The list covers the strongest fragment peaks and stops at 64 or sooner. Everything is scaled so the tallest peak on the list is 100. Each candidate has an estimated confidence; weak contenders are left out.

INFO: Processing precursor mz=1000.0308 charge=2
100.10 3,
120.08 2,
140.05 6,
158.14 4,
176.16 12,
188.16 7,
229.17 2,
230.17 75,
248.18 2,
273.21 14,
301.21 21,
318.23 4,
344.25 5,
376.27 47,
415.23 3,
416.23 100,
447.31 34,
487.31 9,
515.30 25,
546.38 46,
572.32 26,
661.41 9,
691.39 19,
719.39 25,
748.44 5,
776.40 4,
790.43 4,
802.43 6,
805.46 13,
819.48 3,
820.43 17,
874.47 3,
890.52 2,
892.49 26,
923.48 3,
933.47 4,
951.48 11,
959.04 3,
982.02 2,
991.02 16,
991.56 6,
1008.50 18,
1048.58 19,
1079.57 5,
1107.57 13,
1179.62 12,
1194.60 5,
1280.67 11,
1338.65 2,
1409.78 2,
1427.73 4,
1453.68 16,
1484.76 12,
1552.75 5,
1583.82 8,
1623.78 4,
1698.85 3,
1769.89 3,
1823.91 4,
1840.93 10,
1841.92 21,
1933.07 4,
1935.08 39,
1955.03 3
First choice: [+229.1629]-ADVGFTMGVSGSDVAK[+229.1629], almost certain
PTMs: a TMT 6/10/11-plex tag on the N-terminus and a TMT 6/10/11-plex tag on K16 | Formula: C81[13C]8H145N19[15N]2O28S | Precursor mass error: -1.4 ppm | Matched intensity: 82% | Backbone bonds with an ion: 15 of 15 | Protein match: Calcium-transporting ATPase (NEMVEDRAFT_v1g166010, A7S3H9) | Residues: 744-759 | Order taken from the database: none
Fragment annotation: 120.08 (imm. F); 230.17 (cleaved tag); 273.21 (a(1)); 301.21 (b(1)); 376.27 (y(1)); 416.23 (b(2)); 447.31 (y(2)); 487.31 (a(3)); 515.30 (b(3)); 546.38 (y(3)); 572.32 (b(4)); 661.41 (y(4)); 691.39 (a(5)); 719.39 (b(5)); 748.44 (y(5)); 802.43 (b(6)-H2O); 805.46 (y(6)); 820.43 (b(6)); 874.47 (y(7)-H2O); 892.49 (y(7)); 923.48 (a(7)); 933.47 (b(7)-H2O); 951.48 (b(7)); 991.02 (prec-H2O++); 991.56 (y(8)); 1008.50 (b(8)); 1048.58 (y(9)); 1079.57 (a(9)); 1107.57 (b(9)); 1179.62 (y(10)); 1194.60 (b(10)); 1280.67 (y(11)); 1338.65 (b(12)); 1427.73 (y(12)); 1453.68 (b(13)); 1484.76 (y(13)); 1552.75 (b(14)); 1583.82 (y(14)); 1623.78 (b(15)); 1698.85 (y(15))

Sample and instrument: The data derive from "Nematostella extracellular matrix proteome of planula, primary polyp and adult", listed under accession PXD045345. The biological source of the sample is Nematostella vectensis. Protein cleavage by trypsin. The spectra were recorded on Q Exactive.